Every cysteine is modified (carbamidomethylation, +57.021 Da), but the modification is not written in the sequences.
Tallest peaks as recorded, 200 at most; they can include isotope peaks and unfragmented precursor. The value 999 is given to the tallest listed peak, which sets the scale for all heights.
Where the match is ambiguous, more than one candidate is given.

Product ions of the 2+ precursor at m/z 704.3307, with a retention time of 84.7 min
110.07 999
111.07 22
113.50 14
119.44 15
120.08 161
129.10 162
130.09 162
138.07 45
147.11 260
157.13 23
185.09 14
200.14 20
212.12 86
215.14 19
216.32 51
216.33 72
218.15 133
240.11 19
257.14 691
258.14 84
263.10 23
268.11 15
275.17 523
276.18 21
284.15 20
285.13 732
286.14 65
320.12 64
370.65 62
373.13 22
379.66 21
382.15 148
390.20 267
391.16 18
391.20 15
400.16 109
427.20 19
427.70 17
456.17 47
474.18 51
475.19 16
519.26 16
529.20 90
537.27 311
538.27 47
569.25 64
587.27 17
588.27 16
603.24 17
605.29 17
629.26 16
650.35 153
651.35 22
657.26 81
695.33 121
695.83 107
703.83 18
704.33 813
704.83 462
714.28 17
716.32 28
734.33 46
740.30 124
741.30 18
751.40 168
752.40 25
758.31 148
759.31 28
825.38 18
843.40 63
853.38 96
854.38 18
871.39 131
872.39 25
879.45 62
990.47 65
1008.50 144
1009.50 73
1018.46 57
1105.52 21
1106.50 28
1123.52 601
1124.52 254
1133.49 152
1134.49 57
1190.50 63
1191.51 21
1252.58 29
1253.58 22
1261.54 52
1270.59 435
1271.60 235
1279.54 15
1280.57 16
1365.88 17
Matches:
#1 HFDEQTLFDGAK - almost certain
Modifications: none
Chemical formula: C63H90N16O21
Mass error: +0.1 ppm
Cleavages seen: 11 of 11
Observed mass: 1406.647 Da
Residues the ladder does not order: none
Interpreted peaks:
- 110.07: H immonium
- 704.33: parent^2
- 285.13: b2
- 257.14: a2
- 1123.52: y10
- 275.17: y3
- 704.83: parent^2 isotope
- 1270.59: y11
- 537.27: y5
- 390.20: y4
- 147.11: y1
- 1124.52: y10 isotope
- 1271.60: y11 isotope
- 751.40: y7
- 129.10: y1-H2O
- 130.09: y1-NH3
- 120.08: F immonium
- 650.35: y6
- 1133.49: b9
- 758.31: b6
- 382.15: b3-H2O
- 1008.50: y9
- 218.15: y2
- 871.39: b7
- 740.30: b6-H2O
- 695.33: parent-H2O^2
- 400.16: b3
- 695.83: parent-H2O^2 isotope
- 853.38: b7-H2O
- 529.20: b4
- 258.14: a2 isotope
- 657.26: b5
- 1009.50: y9 isotope
- 286.14: b2 isotope
- 320.12: internal FDG
- 843.40: a7
- 1190.50: b10
- 370.65: b6-H2O^2
- 879.45: y8
- 1134.49: b9 isotope
- 1018.46: b8
- 1261.54: b11
- 474.18: internal DEQT
- 538.27: y5 isotope
- 1252.58: y11-H2O
- 1106.50: y10-NH3
- 759.31: b6 isotope
- 872.39: b7 isotope
- 752.40: y7 isotope
- 263.10: internal FD
- 1253.58: y11-H2O isotope
- 373.13: internal DEQ
- 651.35: y6 isotope
- 111.07: H immonium isotope
- 1191.51: b10 isotope
- 379.66: b6^2
- 276.18: y3 isotope
- 200.14: y2-H2O
- 427.20: b7-H2O^2
- 215.14: internal TL
- 741.30: b6-H2O isotope
- 854.38: b7-H2O isotope
- 391.16: internal FDGA
- 427.70: b7-H2O^2 isotope
- 475.19: internal DEQT isotope
- 519.26: y5-H2O
- 629.26: a5
- 391.20: y4 isotope

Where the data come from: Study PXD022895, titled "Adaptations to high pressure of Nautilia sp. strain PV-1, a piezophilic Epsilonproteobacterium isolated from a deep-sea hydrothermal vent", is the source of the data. Origin (species): Nautilia sp. PV-1. Cells lysed in Laemmli buffer with sonication and urea, SDS-PAGE gel bands trypsin-digested, peptides desalted on a precolumn and separated on a 75 µm nano column; label-free spectral counting on Q Exactive HF with nanoelectrospray. Experimental condition: strain: PV-1; material: cells; genome: NZ_CP026530. The peptides result from digestion with trypsin. Note that the instrument was Q Exactive HF.